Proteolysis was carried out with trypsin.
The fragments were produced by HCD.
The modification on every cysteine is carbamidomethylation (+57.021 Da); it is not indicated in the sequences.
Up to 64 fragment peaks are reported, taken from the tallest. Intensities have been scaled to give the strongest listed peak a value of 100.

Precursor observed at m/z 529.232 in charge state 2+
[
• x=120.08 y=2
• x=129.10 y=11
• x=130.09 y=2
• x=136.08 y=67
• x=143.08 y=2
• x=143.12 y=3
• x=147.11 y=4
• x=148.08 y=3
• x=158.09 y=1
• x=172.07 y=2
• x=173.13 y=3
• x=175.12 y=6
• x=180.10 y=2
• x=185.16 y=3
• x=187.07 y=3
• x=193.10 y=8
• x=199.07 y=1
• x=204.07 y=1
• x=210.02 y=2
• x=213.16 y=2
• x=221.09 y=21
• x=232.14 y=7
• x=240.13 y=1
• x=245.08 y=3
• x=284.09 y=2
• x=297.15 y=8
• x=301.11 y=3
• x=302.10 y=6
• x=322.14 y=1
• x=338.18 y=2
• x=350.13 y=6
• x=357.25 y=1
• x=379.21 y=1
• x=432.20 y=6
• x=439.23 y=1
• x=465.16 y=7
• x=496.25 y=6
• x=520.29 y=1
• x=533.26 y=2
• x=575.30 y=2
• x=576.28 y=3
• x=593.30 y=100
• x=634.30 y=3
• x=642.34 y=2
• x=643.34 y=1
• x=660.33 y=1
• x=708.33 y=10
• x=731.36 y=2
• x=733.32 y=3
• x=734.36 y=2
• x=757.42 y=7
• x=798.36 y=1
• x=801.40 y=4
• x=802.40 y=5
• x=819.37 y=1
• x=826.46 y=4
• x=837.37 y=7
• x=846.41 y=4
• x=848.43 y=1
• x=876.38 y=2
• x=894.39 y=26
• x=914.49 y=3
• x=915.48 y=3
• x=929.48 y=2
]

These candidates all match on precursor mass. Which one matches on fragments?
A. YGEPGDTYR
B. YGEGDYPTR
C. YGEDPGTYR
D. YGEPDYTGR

C

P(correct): 0.99
Explained peaks:
ion	m/z
immonium Y	136.08
y1-NH3	158.09
y1	175.12
internal GE	187.07
a2	193.10
b2	221.09
internal ED	245.08
internal GED-H2O	284.09
y5++	297.15
internal GED	302.10
a3	322.14
y2	338.18
b3	350.13
y3	439.23
b4	465.16
y4	496.25
y5-H2O	575.30
y5-NH3	576.28
y5	593.30
y6	708.33
y7-H2O	819.37
y7	837.37
y8-H2O	876.38
y8	894.39